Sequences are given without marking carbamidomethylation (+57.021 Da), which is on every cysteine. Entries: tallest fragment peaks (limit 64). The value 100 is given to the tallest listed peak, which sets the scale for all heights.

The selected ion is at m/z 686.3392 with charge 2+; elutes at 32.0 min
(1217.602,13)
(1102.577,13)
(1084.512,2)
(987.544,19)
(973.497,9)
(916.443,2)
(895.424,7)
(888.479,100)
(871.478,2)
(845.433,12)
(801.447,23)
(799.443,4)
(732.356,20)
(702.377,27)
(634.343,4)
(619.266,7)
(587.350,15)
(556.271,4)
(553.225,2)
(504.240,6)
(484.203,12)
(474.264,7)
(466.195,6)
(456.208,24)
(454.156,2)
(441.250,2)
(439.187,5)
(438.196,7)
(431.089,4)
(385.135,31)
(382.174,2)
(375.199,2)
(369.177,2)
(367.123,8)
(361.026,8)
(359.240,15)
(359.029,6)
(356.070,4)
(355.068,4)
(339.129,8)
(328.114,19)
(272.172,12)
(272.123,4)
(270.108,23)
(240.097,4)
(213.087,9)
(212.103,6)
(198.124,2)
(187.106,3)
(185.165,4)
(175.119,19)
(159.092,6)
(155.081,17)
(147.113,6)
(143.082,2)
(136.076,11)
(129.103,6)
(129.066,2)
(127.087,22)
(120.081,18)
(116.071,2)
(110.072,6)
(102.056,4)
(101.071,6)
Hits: {"GPDDVSVDIDAIR": "very high"}
Chemical formula: C57H94N16O23
Share of listed intensity explained: 64%
Bond coverage: 10 of 12
Source protein: Ubiquitin-protein ligase E3A (UBE3A, Q05086)
Protein positions: 228-240
Taxon: Homo sapiens
Neutral mass: 1370.664 Da
Stretches of unproven order: G1-P2, A11-I12
Assignments: y8+ (888.479), b4+ (385.135), y6+ (702.377), a5+ (456.208), y7+ (801.447), b3+ (270.108), a2+ (127.087), PDD internal (328.114), y9+ (987.544), y1+ (175.119), b2+ (155.081), y3+ (359.240), y5+ (587.350), y11+ (1217.602), y10+ (1102.577), b5+ (484.203), PD internal (213.087), b4-H2O+ (367.123), y4+ (474.264), b5-H2O+ (466.195), VS internal (187.106), b6-H2O+ (553.225)

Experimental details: Sample: Homo sapiens. Sample details: run type: fraction series; strain: Hep3B; material: cells; health: hepatocellular carcinoma; method: Q Exactive, data-dependent LC-MS/MS; fraction: fraction 20. How were the ions fragmented? By HCD.